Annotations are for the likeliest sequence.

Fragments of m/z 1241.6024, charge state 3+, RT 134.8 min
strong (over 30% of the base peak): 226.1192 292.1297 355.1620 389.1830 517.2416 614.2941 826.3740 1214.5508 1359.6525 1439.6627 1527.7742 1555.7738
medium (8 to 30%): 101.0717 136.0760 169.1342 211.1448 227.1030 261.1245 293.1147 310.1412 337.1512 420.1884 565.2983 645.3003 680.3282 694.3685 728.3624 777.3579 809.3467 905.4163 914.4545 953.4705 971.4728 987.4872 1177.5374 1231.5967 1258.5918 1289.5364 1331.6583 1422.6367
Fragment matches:
| m/z | ion |
|---|---|
| 310.1412 | y2 |
| 826.3740 | y6 |
| 1214.5508 | y9 |
| 1439.6627 | y11 |
| 694.3685 | b6 |
| 914.4545 | b8 |
| 971.4728 | b9 |
| 1231.5967 | b11 |
| 1359.6525 | b12 |
| 680.3282 | b12++ |
| 1555.7738 | b14 |
| 292.1297 | y2-H2O |
| 293.1147 | y2-NH3 |
| 420.1884 | y3-H2O |
| 809.3467 | y6-NH3 |
| 1422.6367 | y11-NH3 |
| 953.4705 | b9-H2O |
| 1331.6583 | a12 |
| 1527.7742 | a14 |
| 211.1448 | int(PL) |
| 226.1192 | int(QP) |
| 227.1030 | int(PE) |
| 261.1245 | int(PY) |
| 337.1512 | int(PEQ-H2O) |
| 355.1620 | int(PEQ) |
| 389.1830 | int(PYQ) |
| 517.2416 | int(QPYQ) |
| 565.2983 | int(PEQPL) |
| 614.2941 | int(PQPYQ) |
| 645.3003 | int(PQYQQ) |
| 728.3624 | int(PEQPLY) |
| 777.3579 | int(PYQPQY) |
| 101.0717 | imm. Q |
| 136.0760 | imm. Y |
Suggested sequence: IGRFGYGYGPYQPVPEQPLYPQPYQPQYQQY selected as M+1
Estimated probability: 90%
Mods: none
Chemical formula: C178H241N41O48
Backbone bonds with an ion: 10 of 30
Observed mass: 3721.785 Da (M+1 peak)
Order taken from the database: I1-Y6, G7-Y8, P10-Y11, P13-V14, P15-Y20, P21-Q22, P23-Q25, P26-Q29, Q30-Y31

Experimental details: Sampled organism(s): Homo sapiens. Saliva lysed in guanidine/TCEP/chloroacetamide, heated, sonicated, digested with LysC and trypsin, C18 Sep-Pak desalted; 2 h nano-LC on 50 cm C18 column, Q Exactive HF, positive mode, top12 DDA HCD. The sample: material: stimulated saliva; extract: LysC and trypsin digest; method: nano-LC C18 reversed phase, Q Exactive HF, top12 DDA HCD. The spectra were recorded with HCD fragmentation.